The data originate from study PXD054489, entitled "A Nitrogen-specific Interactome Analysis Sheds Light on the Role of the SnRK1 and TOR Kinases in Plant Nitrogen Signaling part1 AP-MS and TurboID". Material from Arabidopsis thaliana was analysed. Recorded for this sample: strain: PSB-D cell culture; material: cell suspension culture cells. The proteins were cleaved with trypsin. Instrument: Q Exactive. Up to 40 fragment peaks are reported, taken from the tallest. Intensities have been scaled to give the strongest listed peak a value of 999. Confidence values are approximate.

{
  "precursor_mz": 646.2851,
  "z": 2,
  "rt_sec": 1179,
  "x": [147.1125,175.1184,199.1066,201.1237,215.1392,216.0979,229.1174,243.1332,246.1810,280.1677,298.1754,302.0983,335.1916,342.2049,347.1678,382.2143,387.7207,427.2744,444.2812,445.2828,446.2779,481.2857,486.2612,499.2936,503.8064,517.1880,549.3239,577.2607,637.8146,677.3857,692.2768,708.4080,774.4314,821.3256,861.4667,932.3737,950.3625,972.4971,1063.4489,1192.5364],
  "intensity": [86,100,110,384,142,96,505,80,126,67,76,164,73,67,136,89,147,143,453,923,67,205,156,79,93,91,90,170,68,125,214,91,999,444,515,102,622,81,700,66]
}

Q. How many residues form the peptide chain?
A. Residues: 11.

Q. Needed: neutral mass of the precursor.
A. 1290.556 Da, i.e. (m/z − 1.00728) × 2.

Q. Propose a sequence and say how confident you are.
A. VEIEEDTEGDR
How sure: near certain, 99%
Alternative assignments: none found

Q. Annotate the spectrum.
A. 175.1184 is y1, 201.1237 is a2, 229.1174 is b2, 302.0983 is int. EGD, 342.2049 is b3, 347.1678 is y3, 577.2607 is y5, 692.2768 is y6, 821.3256 is y7, 932.3737 is y8-H2O, 950.3625 is y8, 1063.4489 is y9

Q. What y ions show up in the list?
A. y1, y3, y5, y6, y7, y8 and y9.

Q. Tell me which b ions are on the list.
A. b2 and b3.